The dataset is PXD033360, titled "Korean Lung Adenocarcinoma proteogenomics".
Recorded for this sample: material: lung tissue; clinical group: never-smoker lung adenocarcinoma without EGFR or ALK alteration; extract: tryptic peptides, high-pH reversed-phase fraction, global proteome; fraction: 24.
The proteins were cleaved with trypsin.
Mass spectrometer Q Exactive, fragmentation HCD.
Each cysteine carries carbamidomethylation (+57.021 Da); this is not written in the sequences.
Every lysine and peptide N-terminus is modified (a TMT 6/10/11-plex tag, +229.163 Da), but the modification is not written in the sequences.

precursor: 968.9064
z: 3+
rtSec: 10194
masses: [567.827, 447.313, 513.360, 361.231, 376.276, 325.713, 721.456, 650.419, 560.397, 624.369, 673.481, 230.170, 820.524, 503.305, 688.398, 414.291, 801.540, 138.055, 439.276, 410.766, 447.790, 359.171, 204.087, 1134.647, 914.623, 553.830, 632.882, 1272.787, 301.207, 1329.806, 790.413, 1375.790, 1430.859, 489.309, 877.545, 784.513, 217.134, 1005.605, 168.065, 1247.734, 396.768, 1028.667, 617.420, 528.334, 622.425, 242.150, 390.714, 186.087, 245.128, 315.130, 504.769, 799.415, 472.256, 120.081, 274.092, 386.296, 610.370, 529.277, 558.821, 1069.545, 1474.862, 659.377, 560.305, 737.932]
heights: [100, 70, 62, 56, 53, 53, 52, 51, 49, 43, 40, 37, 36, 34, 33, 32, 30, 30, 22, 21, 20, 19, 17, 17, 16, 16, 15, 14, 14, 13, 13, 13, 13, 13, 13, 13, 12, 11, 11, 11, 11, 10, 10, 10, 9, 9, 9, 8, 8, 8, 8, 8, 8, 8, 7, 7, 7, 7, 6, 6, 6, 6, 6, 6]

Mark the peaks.
376.276 y1 | 447.313 y2 | 560.397 y3 | 673.481 y4 | 801.540 y5 | 914.623 y6 | 1028.667 y7 | 1272.787 y9 | 1329.806 y10 | 1430.859 y11 | 301.207 b1 | 414.291 b2 | 513.360 b3 | 650.419 b4 | 325.713 b4^2 | 721.456 b5 | 361.231 b5^2 | 820.524 b6 | 410.766 b6^2 | 877.545 b7 | 439.276 b7^2 | 1005.605 b8 | 503.305 b8^2 | 1134.647 b9 | 567.827 b9^2 | 1247.734 b10 | 624.369 b10^2 | 1375.790 b11 | 688.398 b11^2 | 1474.862 b12 | 737.932 b12^2 | 784.513 y5-NH3 | 558.821 b9-H2O^2 | 386.296 a2 | 622.425 a4 | 186.087 internal-GQ | 217.134 internal-PF-CO | 242.150 internal-LQ | 245.128 internal-PF | 315.130 internal-GQE | 359.171 internal-PFN | 472.256 internal-PFNL | 120.081 imm. F | 230.170 intact tag

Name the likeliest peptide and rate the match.
AIVHAVGQELQVTGPFNLQLIAK (99%)

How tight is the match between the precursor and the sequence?
The calculated m/z comes out at 968.9074, for an error of -1.0 ppm.

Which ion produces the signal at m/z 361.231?
Ion: b5^2. m/z: 361.231. Corresponds to the first 5 residues (AIVHA), charge 2+.

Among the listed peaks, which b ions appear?
b1, b2, b3, b4, b5, b6, b7, b8, b9, b10, b11 and b12.

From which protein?
Multifunctional protein CAD (CAD, P27708), residues 1184 to 1206.